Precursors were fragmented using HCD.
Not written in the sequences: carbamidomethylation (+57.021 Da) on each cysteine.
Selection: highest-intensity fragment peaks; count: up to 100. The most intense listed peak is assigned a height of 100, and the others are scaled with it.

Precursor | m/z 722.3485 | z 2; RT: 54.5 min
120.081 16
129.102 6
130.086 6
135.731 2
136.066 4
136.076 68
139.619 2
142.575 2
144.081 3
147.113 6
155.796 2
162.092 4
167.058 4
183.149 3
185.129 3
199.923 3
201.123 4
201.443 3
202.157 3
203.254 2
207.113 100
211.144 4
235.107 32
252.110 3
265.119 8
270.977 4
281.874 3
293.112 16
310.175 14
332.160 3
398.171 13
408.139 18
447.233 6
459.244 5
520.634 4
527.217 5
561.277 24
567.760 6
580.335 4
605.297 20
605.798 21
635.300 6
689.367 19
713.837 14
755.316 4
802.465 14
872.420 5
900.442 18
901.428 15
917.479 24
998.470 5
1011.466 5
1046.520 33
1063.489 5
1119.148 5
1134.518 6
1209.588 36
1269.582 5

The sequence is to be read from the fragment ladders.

The precursor ion (m/z 722.3485, charge 2+) has a neutral mass of 1442.682 Da.

y ladder from the C-terminus, baseline water + proton = 19.018:
y1 147.113: +128.095 = K
y2 310.175: +163.062 = Y
y3 447.233: +137.058 = H
y4 561.277: +114.044 = N
y5 689.367: +128.090 = K
y6 802.465: +113.098 = L/I
y7 917.479: +115.014 = D
y8 1046.520: +129.041 = E
y9 1209.588: +163.068 = Y
How far from the last y ion to MH+? 234.10 = possibly A + Y, or F + S, or H + P (order not shown)

The b ions, taken from the N-terminus, build up from a proton (1.007):
b2 235.107: +234.100 = possibly A + Y, or F + S, or H + P (order not shown)
b3 398.171: +163.064 = Y
b4 527.217: +129.046 = E
b6 755.316: +228.099 = possibly D + L/I, or E + V, or M + P, or N + N (order not shown)
b 1134.518: +379.202 = an unread stretch
From the final b ion to the full peptide (MH+, water subtracted): 291.16 = possibly K + Y (order not shown)

These singly charged ions give only part of the sequence: [gap 234.100]YEDLKNHYK. Read L as L or I.

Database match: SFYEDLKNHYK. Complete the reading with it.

SF weighs 234.100, for the gap of 234.100.
Calculated mass 1442.683 Da; observed 1442.682 Da.

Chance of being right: 99%
Fragment annotation: 147.113 y1 +K, 310.175 y2 +Y, 447.233 y3 +H, 561.277 y4 +N, 689.367 y5 +K, 802.465 y6 +L, 917.479 y7 +D, 459.244 y7^2, 1046.520 y8 +E, 1209.588 y9 +Y, 605.297 y9^2, 235.107 b2 +SF, 398.171 b3 +Y, 527.217 b4 +E, 755.316 b6 +DL, 1134.518 b9 +KNH, 567.760 b9^2, 129.102 y1-18, 130.086 y1-17, 900.442 y7-17, 207.113 a2, 713.837 p-17^2, 252.110 int NH, 265.119 int YE-28, 293.112 int YE, 408.139 int YED, 120.081 immonium F, 136.076 immonium Y, 605.798 y9^2 13C